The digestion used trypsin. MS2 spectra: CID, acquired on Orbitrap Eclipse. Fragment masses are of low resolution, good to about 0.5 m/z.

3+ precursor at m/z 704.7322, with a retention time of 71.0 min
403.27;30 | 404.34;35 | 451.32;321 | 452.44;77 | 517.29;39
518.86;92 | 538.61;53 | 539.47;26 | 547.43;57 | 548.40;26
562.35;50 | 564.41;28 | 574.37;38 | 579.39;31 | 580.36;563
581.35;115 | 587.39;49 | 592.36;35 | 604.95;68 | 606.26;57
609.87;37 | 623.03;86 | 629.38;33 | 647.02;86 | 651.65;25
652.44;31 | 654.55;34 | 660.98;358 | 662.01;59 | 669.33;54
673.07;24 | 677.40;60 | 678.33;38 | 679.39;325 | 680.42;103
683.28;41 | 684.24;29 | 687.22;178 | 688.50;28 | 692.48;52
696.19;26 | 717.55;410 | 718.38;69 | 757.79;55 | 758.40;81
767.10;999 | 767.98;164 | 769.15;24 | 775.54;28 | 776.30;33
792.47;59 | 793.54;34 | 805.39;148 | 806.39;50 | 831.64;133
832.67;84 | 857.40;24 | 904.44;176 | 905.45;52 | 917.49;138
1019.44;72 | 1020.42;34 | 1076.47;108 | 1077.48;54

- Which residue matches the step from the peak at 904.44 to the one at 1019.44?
  Measured gap 115.00 versus residue mass 115.03: a match to aspartate (D).

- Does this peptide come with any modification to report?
  Reportable modification: yes; a TMTpro tag on the N-terminus and a TMTpro tag on K14.

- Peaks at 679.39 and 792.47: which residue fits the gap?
  The gap equals 113.08 and corresponds to leucine or isoleucine (L/I), which has a residue mass of 113.08.

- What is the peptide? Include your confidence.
  (+304.21)-SENAVVDGPFLVEK(+304.21)
Confidence in the match: 0.99

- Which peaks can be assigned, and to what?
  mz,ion
451.32,y1
452.44,y1 13C
518.86,y6++
547.43,y7++
562.35,y2-H2O
580.36,y2
581.35,y2 13C
604.95,y8++
660.98,b10++
679.39,y3
680.42,y3 13C
717.55,b11++
758.40,b12-H2O++ or b12-NH3++
767.10,b12++
792.47,y4
793.54,y4 13C
805.39,b5
806.39,b5 13C
831.64,b13++
904.44,b6
905.45,b6 13C
1019.44,b7
1020.42,b7 13C
1076.47,b8
1077.48,b8 13C